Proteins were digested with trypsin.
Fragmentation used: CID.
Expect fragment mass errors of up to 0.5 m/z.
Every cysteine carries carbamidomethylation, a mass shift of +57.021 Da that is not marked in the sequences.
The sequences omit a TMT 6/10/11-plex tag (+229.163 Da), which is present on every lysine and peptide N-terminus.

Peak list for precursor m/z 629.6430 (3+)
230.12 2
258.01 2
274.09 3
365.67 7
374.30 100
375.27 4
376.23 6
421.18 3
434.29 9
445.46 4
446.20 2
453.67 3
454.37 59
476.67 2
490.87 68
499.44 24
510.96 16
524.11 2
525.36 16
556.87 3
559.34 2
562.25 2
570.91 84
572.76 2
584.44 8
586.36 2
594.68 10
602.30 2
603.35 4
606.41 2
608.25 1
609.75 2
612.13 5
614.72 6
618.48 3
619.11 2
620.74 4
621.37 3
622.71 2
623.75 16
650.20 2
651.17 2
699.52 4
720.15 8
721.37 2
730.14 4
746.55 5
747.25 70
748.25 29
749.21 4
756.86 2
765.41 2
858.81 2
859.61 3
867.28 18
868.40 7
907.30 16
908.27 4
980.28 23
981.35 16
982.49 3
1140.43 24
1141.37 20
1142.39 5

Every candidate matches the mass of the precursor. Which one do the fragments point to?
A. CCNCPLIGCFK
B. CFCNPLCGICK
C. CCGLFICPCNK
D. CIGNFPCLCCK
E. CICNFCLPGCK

C fits best. Matched b and y ions: 3 for A, 3 for B, 13 for C, 2 for D and 2 for E.

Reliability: high, 99%
Fragment ions: 376.23 (y1), 650.20 (y3), 747.25 (y4), 374.30 (y4^2), 907.30 (y5), 454.37 (y5^2), 510.96 (y6^2), 584.44 (y7^2), 720.15 (b4), 867.28 (b5), 434.29 (b5^2), 980.28 (b6), 490.87 (b6^2), 1140.43 (b7), 570.91 (b7^2), 619.11 (b8^2), 623.75 (precursor-18^3), 748.25 (y4 iso1), 868.40 (b5 iso1), 908.27 (y5 iso1), 981.35 (b6 iso1), 1141.37 (b7 iso1)